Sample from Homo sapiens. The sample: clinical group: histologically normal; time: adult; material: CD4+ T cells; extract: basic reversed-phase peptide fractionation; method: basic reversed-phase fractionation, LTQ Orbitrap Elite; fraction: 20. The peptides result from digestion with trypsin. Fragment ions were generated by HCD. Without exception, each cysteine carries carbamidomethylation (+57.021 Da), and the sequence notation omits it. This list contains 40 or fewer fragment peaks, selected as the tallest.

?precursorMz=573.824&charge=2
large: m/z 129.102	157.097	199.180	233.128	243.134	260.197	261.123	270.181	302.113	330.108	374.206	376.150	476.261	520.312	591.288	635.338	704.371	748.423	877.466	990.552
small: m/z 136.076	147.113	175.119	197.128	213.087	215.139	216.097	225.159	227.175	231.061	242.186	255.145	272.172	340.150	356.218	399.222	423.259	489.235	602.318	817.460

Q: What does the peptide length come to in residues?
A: The peptide is 9 residues long.

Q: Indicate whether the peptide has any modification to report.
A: Yep: carbamylation on the N-terminus.

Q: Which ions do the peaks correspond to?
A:
y1+	147.113
y2+	260.197
y3+	423.259
y4+	520.312
y5+	635.338
y6+	748.423
y7+	877.466
y8+	990.552
b1+	157.097
b2+	270.181
b3+	399.222
a1+	129.102
a2+	242.186
internal DP	213.087
internal LE-CO	215.139
internal PY-CO	233.128
internal LE	243.134
internal PY	261.123
internal LEI	356.218
internal PYL	374.206
internal DPY	376.150
internal IDPY	489.235
Imm-Y	136.076

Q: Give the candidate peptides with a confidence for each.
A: [Carbamyl]-LLEIDPYLK - 99%

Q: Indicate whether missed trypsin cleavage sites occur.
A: No, none.